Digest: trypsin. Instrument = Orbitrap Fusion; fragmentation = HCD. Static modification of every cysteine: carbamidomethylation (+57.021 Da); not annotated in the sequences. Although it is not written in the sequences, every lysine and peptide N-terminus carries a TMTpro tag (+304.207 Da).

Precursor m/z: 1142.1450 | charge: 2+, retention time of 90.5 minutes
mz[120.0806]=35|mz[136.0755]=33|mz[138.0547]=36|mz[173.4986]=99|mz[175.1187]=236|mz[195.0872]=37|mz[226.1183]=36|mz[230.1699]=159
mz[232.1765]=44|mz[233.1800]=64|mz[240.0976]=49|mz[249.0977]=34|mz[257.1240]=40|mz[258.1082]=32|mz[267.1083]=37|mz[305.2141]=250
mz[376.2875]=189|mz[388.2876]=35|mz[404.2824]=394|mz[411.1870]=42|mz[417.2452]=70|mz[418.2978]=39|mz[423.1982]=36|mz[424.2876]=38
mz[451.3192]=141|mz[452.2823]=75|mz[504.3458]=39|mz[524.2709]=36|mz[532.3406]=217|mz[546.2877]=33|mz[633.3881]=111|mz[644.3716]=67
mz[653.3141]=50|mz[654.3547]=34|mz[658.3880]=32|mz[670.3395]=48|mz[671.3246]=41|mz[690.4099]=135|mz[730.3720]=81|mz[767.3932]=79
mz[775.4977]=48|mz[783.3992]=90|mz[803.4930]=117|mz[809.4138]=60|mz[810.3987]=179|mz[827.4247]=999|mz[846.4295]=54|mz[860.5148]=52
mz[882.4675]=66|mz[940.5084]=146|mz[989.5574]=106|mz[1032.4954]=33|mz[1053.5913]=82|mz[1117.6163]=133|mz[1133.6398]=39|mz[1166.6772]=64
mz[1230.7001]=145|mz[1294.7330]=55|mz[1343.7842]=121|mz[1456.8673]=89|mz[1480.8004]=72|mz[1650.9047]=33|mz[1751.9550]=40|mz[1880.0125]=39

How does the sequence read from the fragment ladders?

With a charge of 2+, the precursor at m/z 1142.1450 amounts to 2282.275 Da as a neutral molecule.

y ladder, read from the C-terminal end, beginning with water plus a proton (19.018):
y1 175.1187: +156.1009 = R
y3 417.2452: +242.1265 = a gap, perhaps E + L/I
y4 546.2877: +129.0425 = E
y6 730.3720: +184.0843 = a gap, perhaps P + S
y7 827.4247: +97.0527 = P
y8 940.5084: +113.0837 = L/I
y9 1053.5913: +113.0829 = L/I
y10 1166.6772: +113.0859 = L/I
y11 1294.7330: +128.0558 = Q
y 1480.8004: +186.0674 = a gap, perhaps W, or A + D, or E + G
y 1650.9047: +170.1043 = a gap, perhaps A + V, or G + L/I
y 1751.9550: +101.0503 = T
y 1880.0125: +128.0575 = Q
MH+ minus the last y ion: 403.27 = V with the terminal +304.21

From a start of one proton (1.007), the b ions read from the N-terminal end:
b1 404.2824: +403.2751 = V with the terminal +304.21
b2 532.3406: +128.0582 = Q
b3 633.3881: +101.0475 = T
b4 690.4099: +57.0218 = G
b5 803.4930: +113.0831 = L/I
b6 860.5148: +57.0218 = G
b7 989.5574: +129.0426 = E
b8 1117.6163: +128.0589 = Q
b9 1230.7001: +113.0838 = L/I
b10 1343.7842: +113.0841 = L/I
b11 1456.8673: +113.0831 = L/I

Putting the steps together: VQTGLGEQLLLP(184.0843 Da)E(242.1265 Da)R. This is not a full sequence. L = Leu or Ile.

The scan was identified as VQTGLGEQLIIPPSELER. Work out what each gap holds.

PS accounts for the 184.0843 gap (calc. 184.085).
LE accounts for the 242.1265 gap (calc. 242.127).
The peptide's calculated mass is 2282.281 Da.

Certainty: 0.99
Ion assignments:
| m/z | ion |
|---|---|
| 827.4247 | y7 |
| 404.2824 | b1 |
| 305.2141 | cleaved tag |
| 175.1187 | y1 |
| 532.3406 | b2 |
| 376.2875 | a1 |
| 810.3987 | y7-NH3 |
| 940.5084 | y8 |
| 1230.7001 | b9 |
| 690.4099 | b4 |
| 1117.6163 | b8 |
| 1343.7842 | b10 |
| 803.4930 | b5 |
| 633.3881 | b3 |
| 989.5574 | b7 |
| 1456.8673 | b11 |
| 1053.5913 | y9 |
| 730.3720 | y6 |
| 1480.8004 | y13 |
| 417.2452 | y3 |
| 1166.6772 | y10 |
| 809.4138 | y7-H2O |
| 1294.7330 | y11 |
| 860.5148 | b6 |
| 653.3141 | int. PPSELE |
| 240.0976 | int. EQ-H2O |
| 775.4977 | a5 |
| 411.1870 | int. PPSE |
| 1751.9550 | y16 |
| 1880.0125 | y17 |
| 504.3458 | a2 |
| 1133.6398 | precursor-NH3^2 |
| 524.2709 | int. PPSEL |
| 1650.9047 | y15 |
| 546.2877 | y4 |
| 258.1082 | int. EQ |